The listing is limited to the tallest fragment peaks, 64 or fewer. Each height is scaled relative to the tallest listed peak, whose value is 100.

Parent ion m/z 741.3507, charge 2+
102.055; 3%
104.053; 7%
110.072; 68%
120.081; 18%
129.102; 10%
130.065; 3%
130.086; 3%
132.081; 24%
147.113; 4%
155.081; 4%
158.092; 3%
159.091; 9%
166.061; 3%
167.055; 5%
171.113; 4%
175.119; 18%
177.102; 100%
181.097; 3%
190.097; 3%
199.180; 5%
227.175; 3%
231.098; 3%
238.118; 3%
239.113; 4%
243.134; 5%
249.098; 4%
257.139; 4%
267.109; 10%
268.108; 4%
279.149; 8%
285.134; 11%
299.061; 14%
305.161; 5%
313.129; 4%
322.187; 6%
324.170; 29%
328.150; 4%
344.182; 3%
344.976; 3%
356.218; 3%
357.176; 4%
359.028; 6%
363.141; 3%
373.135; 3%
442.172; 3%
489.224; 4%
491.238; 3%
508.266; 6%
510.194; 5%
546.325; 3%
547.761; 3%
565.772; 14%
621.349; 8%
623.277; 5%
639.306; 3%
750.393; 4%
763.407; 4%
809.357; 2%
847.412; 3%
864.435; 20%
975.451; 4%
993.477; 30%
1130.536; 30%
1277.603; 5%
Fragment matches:
175.119  y1+ +R
322.187  y2+ +F
508.266  y3+ +W
621.349  y4+ +L
750.393  y5+ +E
864.435  y6+ +N
993.477  y7+ +E
1130.536  y8+ +H
565.772  y8++
1277.603  y9+ +F
639.306  y9++
489.224  b3+ +[Carbamidomethyl]-FFH
158.092  y1-NH3+
305.161  y2-NH3+
491.238  y3-NH3+
847.412  y6-NH3+
177.102  a1+
324.170  a2+
239.113  internal HE-CO
243.134  internal EL
249.098  internal HE-H2O
257.139  internal FH-CO
267.109  internal HE
285.134  internal FH
357.176  internal NEL
373.135  internal ENE
510.194  internal HENE
102.055  imm. E
110.072  imm. H
120.081  imm. F
159.091  imm. W
Peptide call: [Carbamidomethyl]-FFHENELWFR [90%]
Mass error: -1.3 ppm; Share of listed intensity explained: 73%; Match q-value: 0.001; Organism: Mus musculus; Measured neutral mass: 1480.687 Da; Order taken from the database: none

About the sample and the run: The sample originates from Mus musculus. Conditions of this sample: strain: CD1; material: plasma; extract: heparin-bound fraction; health: normal pancreas. The sample was digested using trypsin. Spectrometer: Q Exactive.